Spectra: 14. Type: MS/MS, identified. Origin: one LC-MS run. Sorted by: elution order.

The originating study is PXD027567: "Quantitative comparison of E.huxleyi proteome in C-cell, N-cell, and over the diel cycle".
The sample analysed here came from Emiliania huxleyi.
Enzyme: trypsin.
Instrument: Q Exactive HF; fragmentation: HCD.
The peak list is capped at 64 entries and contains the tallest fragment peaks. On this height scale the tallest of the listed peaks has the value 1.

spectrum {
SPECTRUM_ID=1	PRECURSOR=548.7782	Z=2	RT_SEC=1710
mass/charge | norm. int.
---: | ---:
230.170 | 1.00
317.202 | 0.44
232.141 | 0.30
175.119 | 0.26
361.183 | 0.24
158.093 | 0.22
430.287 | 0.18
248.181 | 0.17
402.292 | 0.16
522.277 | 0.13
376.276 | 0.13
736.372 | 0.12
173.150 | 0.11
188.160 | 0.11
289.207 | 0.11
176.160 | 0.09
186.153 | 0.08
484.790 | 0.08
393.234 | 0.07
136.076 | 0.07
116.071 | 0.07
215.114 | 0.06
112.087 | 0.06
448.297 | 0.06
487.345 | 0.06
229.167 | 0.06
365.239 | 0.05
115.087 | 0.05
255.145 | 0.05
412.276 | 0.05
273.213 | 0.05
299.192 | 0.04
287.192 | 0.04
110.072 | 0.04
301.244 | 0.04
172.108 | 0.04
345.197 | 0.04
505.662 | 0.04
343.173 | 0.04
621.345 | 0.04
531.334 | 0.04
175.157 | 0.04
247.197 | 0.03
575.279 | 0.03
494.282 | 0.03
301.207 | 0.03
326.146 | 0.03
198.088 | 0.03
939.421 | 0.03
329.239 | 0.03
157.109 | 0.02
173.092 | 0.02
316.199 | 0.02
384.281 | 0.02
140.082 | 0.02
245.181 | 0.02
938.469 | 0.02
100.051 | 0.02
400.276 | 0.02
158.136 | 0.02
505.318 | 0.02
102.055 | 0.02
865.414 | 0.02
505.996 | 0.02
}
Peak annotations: immonium E 102.055, immonium R-NH3 112.087, immonium Y 136.076, y1-H2O+ 157.109, y1-NH3+ 158.093, y1+ 175.119, y2-NH3+ 215.114, tag ion 230.170, y2+ 232.141, y3-H2O+ 343.173, y3+ 361.183, a1+ 365.239, b1+ 393.234, a2+ 494.282, b2+ 522.277, y5+ 575.279, b3+ 621.345, b4+ 736.372, b5+ 865.414
Match: (+229.16)-YEVDEGR [almost certain]
Mods: a TMT 6/10/11-plex tag on the N-terminus; Monoisotopic mass: 1095.5399 Da; Share of listed intensity explained: 50%; Cleavages seen: 6 of 6; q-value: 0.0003

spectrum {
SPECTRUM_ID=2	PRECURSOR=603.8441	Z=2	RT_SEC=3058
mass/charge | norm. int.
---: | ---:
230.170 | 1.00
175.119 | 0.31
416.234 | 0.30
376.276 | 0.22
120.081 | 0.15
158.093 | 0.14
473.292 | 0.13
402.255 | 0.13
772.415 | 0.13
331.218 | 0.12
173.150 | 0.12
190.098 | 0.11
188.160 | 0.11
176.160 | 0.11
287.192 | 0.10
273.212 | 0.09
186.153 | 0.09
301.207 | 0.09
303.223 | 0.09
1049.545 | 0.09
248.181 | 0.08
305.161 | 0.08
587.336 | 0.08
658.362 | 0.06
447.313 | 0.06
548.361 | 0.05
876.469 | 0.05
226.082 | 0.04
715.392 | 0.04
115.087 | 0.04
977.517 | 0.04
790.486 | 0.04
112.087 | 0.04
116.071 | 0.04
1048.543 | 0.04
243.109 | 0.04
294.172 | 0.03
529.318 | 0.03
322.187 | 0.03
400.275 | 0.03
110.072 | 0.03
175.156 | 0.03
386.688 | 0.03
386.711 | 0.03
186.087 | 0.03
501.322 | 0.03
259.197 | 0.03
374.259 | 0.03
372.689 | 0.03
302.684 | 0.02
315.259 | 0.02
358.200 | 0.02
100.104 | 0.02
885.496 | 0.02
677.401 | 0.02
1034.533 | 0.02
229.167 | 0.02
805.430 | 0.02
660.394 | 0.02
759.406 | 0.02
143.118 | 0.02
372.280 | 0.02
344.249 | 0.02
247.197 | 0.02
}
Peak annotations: immonium R-NH3 112.087, immonium F 120.081, y1-NH3+ 158.093, y1+ 175.119, tag ion 230.170, a1+ 303.223, y2-NH3+ 305.161, y2+ 322.187, b1+ 331.218, a2+ 374.259, b2+ 402.255, b3+ 473.292, b4+ 587.336, b5+ 715.392, b6+ 772.415, y7+ 805.430, y8+ 876.469, b7+ 885.496
Match: (+229.16)-TAANQGIFR [almost certain]
Mods: a TMT 6/10/11-plex tag on the N-terminus; Monoisotopic mass: 1205.6720 Da; Share of listed intensity explained: 50%; Cleavages seen: 8 of 8; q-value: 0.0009

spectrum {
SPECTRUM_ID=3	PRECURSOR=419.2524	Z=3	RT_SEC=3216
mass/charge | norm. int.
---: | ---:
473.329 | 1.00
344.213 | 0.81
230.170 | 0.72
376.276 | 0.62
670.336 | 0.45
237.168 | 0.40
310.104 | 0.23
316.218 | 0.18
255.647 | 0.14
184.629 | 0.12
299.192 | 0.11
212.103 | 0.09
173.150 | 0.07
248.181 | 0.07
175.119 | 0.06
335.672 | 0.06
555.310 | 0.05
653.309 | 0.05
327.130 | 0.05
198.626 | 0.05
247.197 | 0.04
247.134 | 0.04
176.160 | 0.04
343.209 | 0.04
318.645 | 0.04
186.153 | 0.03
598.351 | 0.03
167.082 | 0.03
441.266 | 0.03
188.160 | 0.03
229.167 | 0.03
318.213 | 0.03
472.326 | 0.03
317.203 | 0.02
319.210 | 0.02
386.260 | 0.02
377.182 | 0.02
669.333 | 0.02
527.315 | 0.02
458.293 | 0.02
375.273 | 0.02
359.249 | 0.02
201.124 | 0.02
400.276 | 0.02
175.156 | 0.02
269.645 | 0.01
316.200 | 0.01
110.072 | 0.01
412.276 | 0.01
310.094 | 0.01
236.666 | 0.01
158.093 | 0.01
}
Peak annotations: int(PN) 212.103, tag ion 230.170, y2++ 237.168, a1+ 316.218, int(PND) 327.130, b1+ 344.213, y1-NH3+ 359.249, y1+ 376.276, b2+ 441.266, y2+ 473.329, a3+ 527.315, b3+ 555.310, b4-NH3+ 653.309, b4+ 670.336
Match: (+229.16)-NPNDLPK(+229.16) [almost certain]
Mods: a TMT 6/10/11-plex tag on the N-terminus and a TMT 6/10/11-plex tag on K7; Monoisotopic mass: 1254.7338 Da; Share of listed intensity explained: 74%; Cleavages seen: 6 of 6; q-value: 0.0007

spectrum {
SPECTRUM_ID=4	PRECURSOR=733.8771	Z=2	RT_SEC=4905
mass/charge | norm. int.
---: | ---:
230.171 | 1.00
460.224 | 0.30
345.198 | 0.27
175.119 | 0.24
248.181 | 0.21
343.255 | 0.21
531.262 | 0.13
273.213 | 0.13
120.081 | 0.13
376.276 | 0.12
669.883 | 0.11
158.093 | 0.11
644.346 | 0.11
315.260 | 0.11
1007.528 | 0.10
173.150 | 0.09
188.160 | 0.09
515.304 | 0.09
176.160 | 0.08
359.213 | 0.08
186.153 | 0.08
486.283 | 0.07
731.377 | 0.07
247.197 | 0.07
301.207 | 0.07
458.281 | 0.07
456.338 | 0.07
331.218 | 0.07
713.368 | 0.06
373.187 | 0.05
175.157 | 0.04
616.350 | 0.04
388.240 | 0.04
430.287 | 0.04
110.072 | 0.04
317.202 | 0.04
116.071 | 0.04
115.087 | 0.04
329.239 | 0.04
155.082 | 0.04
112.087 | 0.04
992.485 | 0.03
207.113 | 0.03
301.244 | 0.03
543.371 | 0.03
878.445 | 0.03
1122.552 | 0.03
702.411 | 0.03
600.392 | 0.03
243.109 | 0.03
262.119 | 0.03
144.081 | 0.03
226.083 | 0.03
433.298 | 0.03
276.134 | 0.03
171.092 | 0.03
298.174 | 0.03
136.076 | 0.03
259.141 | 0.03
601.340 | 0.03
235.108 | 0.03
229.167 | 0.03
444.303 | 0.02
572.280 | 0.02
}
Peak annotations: immonium R-NH3 112.087, immonium F 120.081, y1-NH3+ 158.093, y1+ 175.119, tag ion 230.171, y2-NH3+ 259.141, a1+ 317.202, b1+ 345.198, b2+ 460.224, b3+ 531.262, y5-NH3+ 572.280, a4+ 616.350, b4+ 644.346, b5-H2O+ 713.368, b5+ 731.377, b6+ 878.445, b7+ 992.485, y9+ 1007.528, y10+ 1122.552
Match: (+229.16)-DDALSFNQATR [almost certain]
Mods: a TMT 6/10/11-plex tag on the N-terminus; Monoisotopic mass: 1465.7364 Da; Share of listed intensity explained: 51%; Cleavages seen: 8 of 10; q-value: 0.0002

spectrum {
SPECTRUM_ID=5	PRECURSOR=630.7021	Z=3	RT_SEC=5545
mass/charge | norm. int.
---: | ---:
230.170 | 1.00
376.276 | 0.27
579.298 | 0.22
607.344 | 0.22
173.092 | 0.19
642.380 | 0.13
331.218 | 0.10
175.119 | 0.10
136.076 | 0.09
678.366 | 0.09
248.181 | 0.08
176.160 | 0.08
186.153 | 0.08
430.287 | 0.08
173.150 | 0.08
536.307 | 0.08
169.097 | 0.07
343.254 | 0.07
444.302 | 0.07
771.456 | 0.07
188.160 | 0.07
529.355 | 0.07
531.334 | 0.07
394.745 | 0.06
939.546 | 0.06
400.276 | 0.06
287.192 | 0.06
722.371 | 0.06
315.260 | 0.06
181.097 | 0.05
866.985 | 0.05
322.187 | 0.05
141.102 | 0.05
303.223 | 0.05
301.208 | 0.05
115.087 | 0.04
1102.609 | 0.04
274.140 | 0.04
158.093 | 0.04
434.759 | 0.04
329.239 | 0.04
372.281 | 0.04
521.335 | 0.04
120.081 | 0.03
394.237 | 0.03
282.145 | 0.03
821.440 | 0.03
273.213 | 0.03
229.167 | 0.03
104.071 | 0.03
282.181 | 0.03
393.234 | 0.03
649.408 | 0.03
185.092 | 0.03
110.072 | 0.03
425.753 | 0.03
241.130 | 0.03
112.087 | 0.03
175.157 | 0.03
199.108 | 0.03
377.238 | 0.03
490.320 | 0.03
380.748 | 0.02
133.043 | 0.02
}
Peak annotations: immonium R-NH3 112.087, immonium C(cam) 133.043, tag ion 230.170, int(PAL) 282.181, a1+ 303.223, b1+ 331.218, y1+ 376.276, b5++ 394.745, b6-NH3++ 434.759, b2+ 444.302, b3+ 531.334, y2+ 536.307, y3+ 607.344, b10++ 642.380, y4+ 722.371, b5-NH3+ 771.456, y5+ 821.440, b7-NH3+ 939.546, y8+ 1102.609
Match: (+229.16)-TLSTRPALVDAC(+57.02)K(+229.16) [almost certain]
Mods: a TMT 6/10/11-plex tag on the N-terminus, carbamidomethylation on C12 and a TMT 6/10/11-plex tag on K13; Monoisotopic mass: 1889.0810 Da; Share of listed intensity explained: 49%; Cleavages seen: 9 of 12; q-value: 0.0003

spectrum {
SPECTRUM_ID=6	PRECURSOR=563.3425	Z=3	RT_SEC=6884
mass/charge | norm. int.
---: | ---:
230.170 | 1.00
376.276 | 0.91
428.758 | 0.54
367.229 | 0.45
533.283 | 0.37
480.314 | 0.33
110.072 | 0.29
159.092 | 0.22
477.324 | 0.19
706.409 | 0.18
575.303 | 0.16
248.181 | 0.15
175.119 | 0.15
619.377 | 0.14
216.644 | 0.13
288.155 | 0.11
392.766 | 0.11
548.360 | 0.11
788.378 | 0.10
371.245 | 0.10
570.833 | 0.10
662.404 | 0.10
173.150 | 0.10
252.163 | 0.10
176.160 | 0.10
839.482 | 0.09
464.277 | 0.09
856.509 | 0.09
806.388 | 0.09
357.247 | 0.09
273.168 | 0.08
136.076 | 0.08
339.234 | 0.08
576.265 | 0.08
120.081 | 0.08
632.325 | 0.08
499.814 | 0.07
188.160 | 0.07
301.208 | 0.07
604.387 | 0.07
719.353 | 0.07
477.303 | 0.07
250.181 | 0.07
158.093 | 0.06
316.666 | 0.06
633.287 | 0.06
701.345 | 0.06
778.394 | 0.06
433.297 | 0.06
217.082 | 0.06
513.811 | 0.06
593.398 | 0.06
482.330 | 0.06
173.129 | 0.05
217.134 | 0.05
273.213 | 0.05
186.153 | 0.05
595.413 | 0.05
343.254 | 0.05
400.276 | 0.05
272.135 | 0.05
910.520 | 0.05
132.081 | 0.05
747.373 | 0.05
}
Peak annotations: tag ion 230.170, b2++ 250.181, b1+ 343.254, b4++ 371.245, y1+ 376.276, b5++ 428.758, b6++ 464.277, y2+ 477.324, b2-NH3+ 482.330, b7++ 513.811, y3+ 548.360, b8++ 570.833, b3-NH3+ 595.413, y4+ 662.404, b5-NH3+ 839.482, b5+ 856.509, b6-NH3+ 910.520
Match: (+229.16)-LRLEDAVNATK(+229.16) [almost certain]
Mods: a TMT 6/10/11-plex tag on the N-terminus and a TMT 6/10/11-plex tag on K11; Monoisotopic mass: 1687.0034 Da; Share of listed intensity explained: 42%; Cleavages seen: 9 of 10; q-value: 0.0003

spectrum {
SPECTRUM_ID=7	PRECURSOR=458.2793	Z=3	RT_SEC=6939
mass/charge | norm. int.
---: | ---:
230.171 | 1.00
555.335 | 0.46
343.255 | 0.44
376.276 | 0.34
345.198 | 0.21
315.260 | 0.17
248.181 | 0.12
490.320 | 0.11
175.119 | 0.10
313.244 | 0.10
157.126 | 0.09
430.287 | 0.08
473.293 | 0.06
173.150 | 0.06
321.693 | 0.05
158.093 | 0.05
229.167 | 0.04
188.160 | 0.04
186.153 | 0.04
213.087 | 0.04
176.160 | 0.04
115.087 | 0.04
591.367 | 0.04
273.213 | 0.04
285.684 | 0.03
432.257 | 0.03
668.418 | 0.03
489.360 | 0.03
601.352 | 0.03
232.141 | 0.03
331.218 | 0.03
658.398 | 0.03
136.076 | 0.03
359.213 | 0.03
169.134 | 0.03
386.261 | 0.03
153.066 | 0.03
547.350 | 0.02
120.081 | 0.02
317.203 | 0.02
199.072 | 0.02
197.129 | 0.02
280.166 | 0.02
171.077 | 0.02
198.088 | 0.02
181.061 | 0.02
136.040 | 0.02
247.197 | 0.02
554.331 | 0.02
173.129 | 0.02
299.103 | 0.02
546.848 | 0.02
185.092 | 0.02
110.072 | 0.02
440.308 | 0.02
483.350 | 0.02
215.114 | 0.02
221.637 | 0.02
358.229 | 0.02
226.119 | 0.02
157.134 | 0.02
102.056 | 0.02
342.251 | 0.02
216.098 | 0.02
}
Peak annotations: tag ion 230.171, a1+ 315.260, b1+ 343.255, y1+ 376.276, b2+ 440.308, y2-NH3+ 473.293, y2+ 490.320, b3+ 555.335, y3+ 591.367, b4+ 668.418
Match: (+229.16)-LPDLNTNK(+229.16) [almost certain]
Mods: a TMT 6/10/11-plex tag on the N-terminus and a TMT 6/10/11-plex tag on K8; Monoisotopic mass: 1371.8128 Da; Share of listed intensity explained: 57%; Cleavages seen: 7 of 7; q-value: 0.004

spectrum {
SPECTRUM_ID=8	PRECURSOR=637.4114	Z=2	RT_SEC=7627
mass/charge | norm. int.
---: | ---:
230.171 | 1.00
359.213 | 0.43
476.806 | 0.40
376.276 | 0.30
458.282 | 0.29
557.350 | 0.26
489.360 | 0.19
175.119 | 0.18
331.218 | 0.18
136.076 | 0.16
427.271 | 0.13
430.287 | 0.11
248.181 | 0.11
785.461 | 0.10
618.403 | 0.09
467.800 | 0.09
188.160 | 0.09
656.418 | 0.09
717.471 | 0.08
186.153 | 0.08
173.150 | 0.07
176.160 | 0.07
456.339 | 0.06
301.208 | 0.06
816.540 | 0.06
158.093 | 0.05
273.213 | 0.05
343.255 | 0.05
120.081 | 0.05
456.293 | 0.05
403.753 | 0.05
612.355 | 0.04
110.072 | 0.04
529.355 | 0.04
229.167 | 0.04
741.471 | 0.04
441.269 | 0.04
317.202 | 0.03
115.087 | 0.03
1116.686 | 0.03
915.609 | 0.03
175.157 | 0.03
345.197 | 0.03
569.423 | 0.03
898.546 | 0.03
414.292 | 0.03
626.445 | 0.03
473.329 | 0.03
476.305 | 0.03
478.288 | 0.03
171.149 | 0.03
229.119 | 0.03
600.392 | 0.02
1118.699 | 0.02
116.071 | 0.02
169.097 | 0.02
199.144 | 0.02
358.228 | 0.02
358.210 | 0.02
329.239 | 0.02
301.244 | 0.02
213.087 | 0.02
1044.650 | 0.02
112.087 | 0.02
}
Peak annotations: tag ion 230.171, a1+ 331.218, b1+ 359.213, y1+ 376.276, a2+ 430.287, int(VVEL) 441.269, b2+ 458.282, y2+ 489.360, a3+ 529.355, b3+ 557.350, y3-H2O+ 600.392, y3+ 618.403, b4+ 656.418, y4+ 717.471, b5+ 785.461, y5+ 816.540, b6+ 898.546, y6+ 915.609
Match: (+229.16)-EVVVELK(+229.16) [almost certain]
Mods: a TMT 6/10/11-plex tag on the N-terminus and a TMT 6/10/11-plex tag on K7; Monoisotopic mass: 1272.8059 Da; Share of listed intensity explained: 57%; Cleavages seen: 6 of 6; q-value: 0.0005

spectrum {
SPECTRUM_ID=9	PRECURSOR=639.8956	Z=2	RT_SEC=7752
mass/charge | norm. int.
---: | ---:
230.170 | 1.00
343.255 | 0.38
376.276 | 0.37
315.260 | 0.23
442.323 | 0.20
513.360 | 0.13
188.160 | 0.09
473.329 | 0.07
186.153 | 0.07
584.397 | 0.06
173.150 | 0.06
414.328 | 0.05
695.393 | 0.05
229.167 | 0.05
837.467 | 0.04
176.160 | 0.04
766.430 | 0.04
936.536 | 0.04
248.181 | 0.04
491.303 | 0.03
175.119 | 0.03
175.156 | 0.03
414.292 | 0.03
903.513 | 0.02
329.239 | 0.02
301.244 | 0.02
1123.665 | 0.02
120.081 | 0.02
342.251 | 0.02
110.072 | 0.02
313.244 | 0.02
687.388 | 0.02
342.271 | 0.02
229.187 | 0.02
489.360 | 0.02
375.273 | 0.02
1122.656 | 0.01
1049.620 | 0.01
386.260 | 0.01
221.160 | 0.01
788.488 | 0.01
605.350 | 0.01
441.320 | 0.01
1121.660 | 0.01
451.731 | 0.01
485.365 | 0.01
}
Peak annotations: immonium F 120.081, tag ion 230.170, a1+ 315.260, b1+ 343.255, y1+ 376.276, a2+ 414.328, b2+ 442.323, a3+ 485.365, y2+ 491.303, b3+ 513.360, b4+ 584.397, y4+ 695.393, y5+ 766.430, b6+ 788.488, y6+ 837.467, b7+ 903.513, y7+ 936.536
Match: (+229.16)-LVAAGFDK(+229.16) [almost certain]
Mods: a TMT 6/10/11-plex tag on the N-terminus and a TMT 6/10/11-plex tag on K8; Monoisotopic mass: 1277.7749 Da; Share of listed intensity explained: 77%; Cleavages seen: 6 of 7; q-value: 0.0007

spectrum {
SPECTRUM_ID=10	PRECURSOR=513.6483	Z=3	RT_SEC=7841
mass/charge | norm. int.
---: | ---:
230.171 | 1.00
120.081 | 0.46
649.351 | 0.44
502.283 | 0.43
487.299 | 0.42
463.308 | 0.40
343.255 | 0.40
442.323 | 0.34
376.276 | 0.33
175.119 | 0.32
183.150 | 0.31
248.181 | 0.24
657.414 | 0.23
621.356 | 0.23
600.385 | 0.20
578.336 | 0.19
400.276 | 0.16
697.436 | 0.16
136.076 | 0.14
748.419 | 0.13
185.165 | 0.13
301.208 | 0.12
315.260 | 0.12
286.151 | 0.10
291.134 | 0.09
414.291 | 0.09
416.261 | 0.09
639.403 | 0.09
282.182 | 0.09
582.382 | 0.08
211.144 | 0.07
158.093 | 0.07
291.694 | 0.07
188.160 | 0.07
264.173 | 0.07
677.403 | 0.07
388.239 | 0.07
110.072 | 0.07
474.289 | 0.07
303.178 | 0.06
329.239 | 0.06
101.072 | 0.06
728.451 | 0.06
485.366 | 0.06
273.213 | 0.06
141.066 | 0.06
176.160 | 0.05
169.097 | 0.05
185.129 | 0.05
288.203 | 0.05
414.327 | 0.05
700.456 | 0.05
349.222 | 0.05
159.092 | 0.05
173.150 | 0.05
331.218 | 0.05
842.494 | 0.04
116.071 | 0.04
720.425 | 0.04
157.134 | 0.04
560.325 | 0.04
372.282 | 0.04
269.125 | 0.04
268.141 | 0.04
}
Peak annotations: immonium Q 101.072, y1-NH3+ 158.093, y1+ 175.119, tag ion 230.171, int(PIA) 282.182, y2-NH3+ 286.151, y2+ 303.178, a1+ 315.260, b1+ 343.255, y6++ 349.222, a2+ 414.327, y3+ 416.261, b2+ 442.323, a3+ 485.366, y4+ 487.299, b4-H2O+ 582.382, b5-H2O+ 639.403, b5+ 657.414, y6+ 697.436, a6+ 700.456, b6+ 728.451, b7+ 842.494
Match: (+229.16)-LVASGANPIALQR [almost certain]
Mods: a TMT 6/10/11-plex tag on the N-terminus; Monoisotopic mass: 1537.9143 Da; Share of listed intensity explained: 42%; Cleavages seen: 9 of 12; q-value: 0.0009

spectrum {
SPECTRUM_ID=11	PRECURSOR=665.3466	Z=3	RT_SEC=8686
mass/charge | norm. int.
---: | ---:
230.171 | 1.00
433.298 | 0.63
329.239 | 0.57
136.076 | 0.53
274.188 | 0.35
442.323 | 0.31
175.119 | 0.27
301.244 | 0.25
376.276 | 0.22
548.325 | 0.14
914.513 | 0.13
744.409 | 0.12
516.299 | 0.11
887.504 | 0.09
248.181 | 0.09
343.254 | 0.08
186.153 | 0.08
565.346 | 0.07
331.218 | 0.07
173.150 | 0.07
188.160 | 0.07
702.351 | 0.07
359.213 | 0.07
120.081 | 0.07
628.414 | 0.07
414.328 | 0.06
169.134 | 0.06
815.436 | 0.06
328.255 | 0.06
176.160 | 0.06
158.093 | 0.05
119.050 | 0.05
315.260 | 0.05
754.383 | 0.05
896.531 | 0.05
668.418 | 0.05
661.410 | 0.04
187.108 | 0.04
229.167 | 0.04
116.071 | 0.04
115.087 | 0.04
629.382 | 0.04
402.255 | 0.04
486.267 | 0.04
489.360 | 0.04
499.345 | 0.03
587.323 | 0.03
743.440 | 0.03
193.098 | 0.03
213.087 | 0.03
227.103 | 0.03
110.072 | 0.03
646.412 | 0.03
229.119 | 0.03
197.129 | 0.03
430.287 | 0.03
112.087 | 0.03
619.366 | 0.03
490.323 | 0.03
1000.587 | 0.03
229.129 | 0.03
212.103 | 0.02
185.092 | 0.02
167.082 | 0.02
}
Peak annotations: immonium R-NH3 112.087, immonium Y 136.076, y1-NH3+ 158.093, y1+ 175.119, tag ion 230.171, y2+ 274.188, b1+ 331.218, b2+ 402.255, y4+ 486.267, b3+ 516.299, b4+ 629.382, b5+ 744.409, y7-CH4SO+ 754.383, b7+ 914.513
Match: (+229.16)-TANLDLGYVGQM(+15.99)PDVR [almost certain]
Mods: a TMT 6/10/11-plex tag on the N-terminus and oxidation on M12; Monoisotopic mass: 1993.0142 Da; Share of listed intensity explained: 40%; Cleavages seen: 9 of 15; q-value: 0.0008

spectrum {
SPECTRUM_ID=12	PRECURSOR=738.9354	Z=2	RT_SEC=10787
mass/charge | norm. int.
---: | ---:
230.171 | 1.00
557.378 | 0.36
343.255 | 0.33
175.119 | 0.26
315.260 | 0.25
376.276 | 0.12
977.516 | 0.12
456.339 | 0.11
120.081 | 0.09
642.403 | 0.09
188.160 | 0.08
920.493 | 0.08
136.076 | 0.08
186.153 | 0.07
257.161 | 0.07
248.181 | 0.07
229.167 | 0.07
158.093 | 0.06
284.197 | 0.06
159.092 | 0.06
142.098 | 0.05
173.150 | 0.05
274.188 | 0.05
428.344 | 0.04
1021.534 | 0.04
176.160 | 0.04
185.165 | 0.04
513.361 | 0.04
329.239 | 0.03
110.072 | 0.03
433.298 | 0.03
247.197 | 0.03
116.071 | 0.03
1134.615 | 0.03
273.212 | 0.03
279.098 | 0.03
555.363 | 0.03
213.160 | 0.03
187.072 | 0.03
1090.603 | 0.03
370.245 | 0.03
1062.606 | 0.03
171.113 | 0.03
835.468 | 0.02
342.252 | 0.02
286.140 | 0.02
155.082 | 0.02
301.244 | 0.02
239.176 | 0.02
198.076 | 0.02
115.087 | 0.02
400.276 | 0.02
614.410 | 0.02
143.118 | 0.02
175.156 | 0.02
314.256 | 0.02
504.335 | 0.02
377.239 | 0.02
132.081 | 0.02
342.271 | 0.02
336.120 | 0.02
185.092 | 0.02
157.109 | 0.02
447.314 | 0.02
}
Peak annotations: immonium Y 136.076, int(IG-CO) 143.118, y1-H2O+ 157.109, y1-NH3+ 158.093, int(IG) 171.113, y1+ 175.119, int(IV-CO) 185.165, int(GE) 187.072, int(IV) 213.160, tag ion 230.171, y2-NH3+ 257.161, y2+ 274.188, int(YD) 279.098, int(GLI) 284.197, int(DGL) 286.140, a1+ 315.260, int(YDG) 336.120, b1+ 343.255, y3-NH3+ 370.245, a2+ 428.344, b2+ 456.339, b3+ 513.361, y5+ 557.378, a4+ 614.410, b4+ 642.403, y7+ 835.468, b6+ 920.493, b7+ 977.516, y9+ 1021.534, a8+ 1062.606, b8+ 1090.603, y10+ 1134.615
Match: (+229.16)-IIGEYDGLIVR [almost certain]
Mods: a TMT 6/10/11-plex tag on the N-terminus; Monoisotopic mass: 1475.8551 Da; Share of listed intensity explained: 74%; Cleavages seen: 9 of 10; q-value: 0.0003

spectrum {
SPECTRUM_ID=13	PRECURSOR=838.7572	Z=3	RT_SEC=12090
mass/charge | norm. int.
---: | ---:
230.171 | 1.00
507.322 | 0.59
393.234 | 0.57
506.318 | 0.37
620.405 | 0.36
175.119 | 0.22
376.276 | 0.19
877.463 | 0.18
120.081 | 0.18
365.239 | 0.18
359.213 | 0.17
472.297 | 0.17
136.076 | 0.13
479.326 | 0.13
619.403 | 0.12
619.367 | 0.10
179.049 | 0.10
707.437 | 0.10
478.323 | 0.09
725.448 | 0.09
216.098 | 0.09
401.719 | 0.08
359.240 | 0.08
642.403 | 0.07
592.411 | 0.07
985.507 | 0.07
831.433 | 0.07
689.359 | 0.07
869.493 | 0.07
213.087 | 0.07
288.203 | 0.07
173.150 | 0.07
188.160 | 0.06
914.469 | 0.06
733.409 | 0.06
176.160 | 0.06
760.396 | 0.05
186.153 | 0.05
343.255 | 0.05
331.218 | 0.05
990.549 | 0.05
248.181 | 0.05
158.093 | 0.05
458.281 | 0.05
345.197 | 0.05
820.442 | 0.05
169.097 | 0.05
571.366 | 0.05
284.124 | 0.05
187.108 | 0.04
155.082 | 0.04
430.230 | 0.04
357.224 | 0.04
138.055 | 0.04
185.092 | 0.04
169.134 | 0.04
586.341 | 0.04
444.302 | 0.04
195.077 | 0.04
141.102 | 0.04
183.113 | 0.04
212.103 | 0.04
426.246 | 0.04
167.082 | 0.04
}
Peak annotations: immonium F 120.081, y1-NH3+ 158.093, y1+ 175.119, tag ion 230.171, y2+ 288.203, a1+ 331.218, b1+ 359.213, y3+ 359.240, a2+ 444.302, b2+ 472.297, b3+ 619.367, y6+ 689.359, b4+ 733.409, y7+ 760.396, b5+ 820.442, y8+ 831.433, b6+ 877.463, y9-CH4SO+ 914.469, y10-CH4SO+ 985.507, b7+ 990.549
Match: (+229.16)-EIFNSGISQM(+15.99)LAM(+15.99)AASNEALR [almost certain]
Mods: a TMT 6/10/11-plex tag on the N-terminus, oxidation on M10 and oxidation on M13; Monoisotopic mass: 2513.2457 Da; Share of listed intensity explained: 38%; Cleavages seen: 13 of 20; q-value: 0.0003

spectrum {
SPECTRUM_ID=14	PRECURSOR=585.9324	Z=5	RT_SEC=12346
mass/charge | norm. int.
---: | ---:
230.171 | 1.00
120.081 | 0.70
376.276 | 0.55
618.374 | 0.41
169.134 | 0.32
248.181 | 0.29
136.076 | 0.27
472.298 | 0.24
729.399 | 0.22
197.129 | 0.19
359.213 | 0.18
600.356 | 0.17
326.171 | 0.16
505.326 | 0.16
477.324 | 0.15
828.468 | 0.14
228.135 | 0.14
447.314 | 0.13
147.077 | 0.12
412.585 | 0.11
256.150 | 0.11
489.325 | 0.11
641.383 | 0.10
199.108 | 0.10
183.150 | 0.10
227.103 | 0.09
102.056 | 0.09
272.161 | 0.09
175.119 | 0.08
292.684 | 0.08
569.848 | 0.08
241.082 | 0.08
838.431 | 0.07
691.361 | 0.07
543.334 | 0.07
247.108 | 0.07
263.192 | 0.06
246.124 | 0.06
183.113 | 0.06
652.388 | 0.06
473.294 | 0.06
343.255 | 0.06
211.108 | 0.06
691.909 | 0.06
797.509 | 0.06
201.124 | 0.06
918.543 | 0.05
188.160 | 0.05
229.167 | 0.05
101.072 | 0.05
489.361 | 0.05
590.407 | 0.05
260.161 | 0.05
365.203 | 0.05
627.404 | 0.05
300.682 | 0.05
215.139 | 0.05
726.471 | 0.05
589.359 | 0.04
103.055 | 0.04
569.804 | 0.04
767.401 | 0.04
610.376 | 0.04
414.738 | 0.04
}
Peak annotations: immonium Q 101.072, immonium E 102.056, immonium F 120.081, immonium Y 136.076, tag ion 230.171, int(PVE) 326.171, b1+ 359.213, y1+ 376.276, y6+++ 412.585, b2+ 472.298, y5++ 569.848, b3+ 600.356, y6++ 618.374, y3+ 652.388, y7++ 691.909, b4+ 729.399, b5+ 828.468
Match: (+229.16)-ELQEVVQYPVEFPEK(+229.16)FEK(+229.16) [almost certain]
Mods: a TMT 6/10/11-plex tag on the N-terminus, a TMT 6/10/11-plex tag on K15 and a TMT 6/10/11-plex tag on K18; Monoisotopic mass: 2924.6144 Da; Share of listed intensity explained: 53%; Cleavages seen: 10 of 17; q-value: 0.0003